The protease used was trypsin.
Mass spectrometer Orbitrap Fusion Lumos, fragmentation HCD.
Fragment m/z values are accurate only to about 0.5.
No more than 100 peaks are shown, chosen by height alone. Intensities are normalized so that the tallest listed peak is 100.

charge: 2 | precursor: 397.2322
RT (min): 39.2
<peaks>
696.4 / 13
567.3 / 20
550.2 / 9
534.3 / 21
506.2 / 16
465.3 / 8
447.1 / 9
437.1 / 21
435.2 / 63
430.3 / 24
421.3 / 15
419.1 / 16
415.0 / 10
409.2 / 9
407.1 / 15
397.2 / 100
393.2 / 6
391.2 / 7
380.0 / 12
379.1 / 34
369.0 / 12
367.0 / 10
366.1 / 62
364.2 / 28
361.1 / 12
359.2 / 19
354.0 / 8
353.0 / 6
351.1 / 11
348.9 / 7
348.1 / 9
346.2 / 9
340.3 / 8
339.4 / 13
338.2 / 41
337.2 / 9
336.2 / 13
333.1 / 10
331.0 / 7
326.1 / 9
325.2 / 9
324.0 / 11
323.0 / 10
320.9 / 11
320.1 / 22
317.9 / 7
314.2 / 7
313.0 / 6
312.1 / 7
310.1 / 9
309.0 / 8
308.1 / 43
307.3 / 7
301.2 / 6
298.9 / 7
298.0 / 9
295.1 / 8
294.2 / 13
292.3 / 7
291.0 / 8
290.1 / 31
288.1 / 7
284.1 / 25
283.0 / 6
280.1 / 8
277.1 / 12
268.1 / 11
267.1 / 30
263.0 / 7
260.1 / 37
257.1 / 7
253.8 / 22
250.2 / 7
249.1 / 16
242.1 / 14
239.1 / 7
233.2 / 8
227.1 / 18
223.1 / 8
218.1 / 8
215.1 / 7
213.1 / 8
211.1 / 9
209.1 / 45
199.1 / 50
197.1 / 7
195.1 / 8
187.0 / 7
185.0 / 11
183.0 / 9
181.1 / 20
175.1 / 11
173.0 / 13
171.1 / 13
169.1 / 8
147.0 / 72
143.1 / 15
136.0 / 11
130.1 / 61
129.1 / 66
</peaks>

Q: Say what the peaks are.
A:
y1: 147.0
y3: 359.2
y4: 430.3
y5: 567.3
y5++: 284.1
b2: 227.1
b3: 364.2
b4: 435.2
b5: 550.2
y1-H2O: 129.1
b2-H2O: 209.1
b3-H2O: 346.2
a2: 199.1
a3: 336.2

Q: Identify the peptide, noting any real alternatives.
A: LIHADPK
Confidence: 0.98
Close rivals: none close